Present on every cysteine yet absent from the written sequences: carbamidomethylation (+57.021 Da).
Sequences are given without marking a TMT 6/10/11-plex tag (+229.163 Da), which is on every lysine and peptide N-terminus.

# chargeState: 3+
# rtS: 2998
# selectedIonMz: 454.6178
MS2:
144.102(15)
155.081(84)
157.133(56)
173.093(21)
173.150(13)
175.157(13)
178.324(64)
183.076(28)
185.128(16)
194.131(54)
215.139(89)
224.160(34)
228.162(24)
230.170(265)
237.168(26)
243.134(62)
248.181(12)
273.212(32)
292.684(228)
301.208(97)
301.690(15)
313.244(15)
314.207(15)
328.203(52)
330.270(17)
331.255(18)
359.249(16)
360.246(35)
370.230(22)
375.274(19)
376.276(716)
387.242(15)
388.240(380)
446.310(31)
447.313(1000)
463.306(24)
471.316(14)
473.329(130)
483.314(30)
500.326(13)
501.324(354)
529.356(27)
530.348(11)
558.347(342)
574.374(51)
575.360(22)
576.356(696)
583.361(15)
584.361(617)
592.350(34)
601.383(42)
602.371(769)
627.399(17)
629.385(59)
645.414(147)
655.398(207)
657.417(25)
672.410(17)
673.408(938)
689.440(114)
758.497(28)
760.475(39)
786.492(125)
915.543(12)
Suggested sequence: ASITALEAK [99%]
Calculated mass: 1360.8332 Da
Matched intensity: 89%
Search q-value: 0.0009
Protein match: Myosin-9 (MYH9, P35579)
Location: 1807-1815
Measured neutral mass: 1360.832 Da
Order not fixed by the main ion series: none
Peak assignments:
internal-TA-H2O	155.081
internal-AL-CO	157.133
internal-TA	173.093
internal-AL	185.128
internal-IT	215.139
y2++	224.160
intact tag	230.170
internal-LE	243.134
a1	273.212
b1	301.208
y1-NH3	359.249
a2	360.246
b2-H2O	370.230
y1	376.276
b2	388.240
y2	447.313
a3	473.329
b3-H2O	483.314
b3	501.324
y3-H2O	558.347
a4	574.374
y3	576.356
b4-H2O	584.361
b4	602.371
a5	645.414
b5-H2O	655.398
y4-NH3	672.410
b5	673.408
y4	689.440
a6	758.497
y5	760.475
b6	786.492
b7	915.543

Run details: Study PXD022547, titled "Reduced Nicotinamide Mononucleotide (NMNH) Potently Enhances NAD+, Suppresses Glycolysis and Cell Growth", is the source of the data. The biological source of the sample is Homo sapiens. Recorded for this sample: material: cultured cells. Proteolysis was carried out with trypsin. Note that the data were acquired on Orbitrap Fusion Lumos with HCD fragmentation.